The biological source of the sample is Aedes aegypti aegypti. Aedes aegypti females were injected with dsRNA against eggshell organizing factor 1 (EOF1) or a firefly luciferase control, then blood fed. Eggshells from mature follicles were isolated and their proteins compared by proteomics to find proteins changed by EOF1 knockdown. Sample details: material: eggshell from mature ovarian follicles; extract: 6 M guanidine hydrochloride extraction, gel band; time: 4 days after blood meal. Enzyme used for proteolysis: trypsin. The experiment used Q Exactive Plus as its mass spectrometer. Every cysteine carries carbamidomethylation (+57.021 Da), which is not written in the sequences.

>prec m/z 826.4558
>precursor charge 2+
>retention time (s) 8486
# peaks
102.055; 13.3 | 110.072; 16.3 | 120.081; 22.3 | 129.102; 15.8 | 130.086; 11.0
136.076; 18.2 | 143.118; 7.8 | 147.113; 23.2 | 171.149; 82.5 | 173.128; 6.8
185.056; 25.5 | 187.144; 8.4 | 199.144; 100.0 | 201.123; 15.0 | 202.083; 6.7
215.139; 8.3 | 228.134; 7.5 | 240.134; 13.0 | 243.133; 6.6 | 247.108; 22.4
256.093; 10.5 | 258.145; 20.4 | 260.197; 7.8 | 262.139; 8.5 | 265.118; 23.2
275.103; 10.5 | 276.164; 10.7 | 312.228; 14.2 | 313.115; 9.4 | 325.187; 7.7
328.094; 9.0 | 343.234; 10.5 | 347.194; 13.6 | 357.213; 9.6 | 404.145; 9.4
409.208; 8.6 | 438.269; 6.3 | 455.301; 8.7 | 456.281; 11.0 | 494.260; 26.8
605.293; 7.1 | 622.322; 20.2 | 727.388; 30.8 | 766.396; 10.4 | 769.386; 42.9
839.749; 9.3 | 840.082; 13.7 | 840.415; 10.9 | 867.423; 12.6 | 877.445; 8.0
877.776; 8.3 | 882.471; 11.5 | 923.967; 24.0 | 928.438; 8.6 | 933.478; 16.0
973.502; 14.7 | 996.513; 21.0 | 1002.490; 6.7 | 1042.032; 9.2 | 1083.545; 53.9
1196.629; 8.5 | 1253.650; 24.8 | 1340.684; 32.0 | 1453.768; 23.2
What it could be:
* VVLSGISNIFQFAEK - 99%
Mods: none | Elemental formula: C77H122N18O22 | Precursor mass error: -0.6 ppm | Backbone bonds with an ion: 12 of 14 | Source protein: Importin subunit alpha (AaeL_AAEL012960, A0A1S4FXR6) | Stretches of unproven order: A13-E14
Labelled peaks:
* 199.14 = b2+
* 171.15 = a2+
* 1083.55 = y9+
* 769.39 = y6+
* 1340.68 = y12+
* 727.39 = y13++
* 494.26 = y4+
* 1253.65 = y11+
* 147.11 = y1+
* 1453.77 = y13+
* 120.08 = F immonium
* 996.51 = y8+
* 258.15 = y2-H2O+
* 622.32 = y5+
* 129.10 = y1-H2O+
* 201.12 = int(LS)
* 312.23 = b3+
* 347.19 = y3+
* 102.06 = E immonium
* 882.47 = y7+
* 456.28 = b5+
* 130.09 = y1-NH3+
* 357.21 = int(VLSG)
* 1196.63 = y10+
* 228.13 = int(NI)
* 605.29 = y5-NH3+
* 173.13 = int(LS-CO)
* 202.08 = int(SN)
* 438.27 = b5-H2O+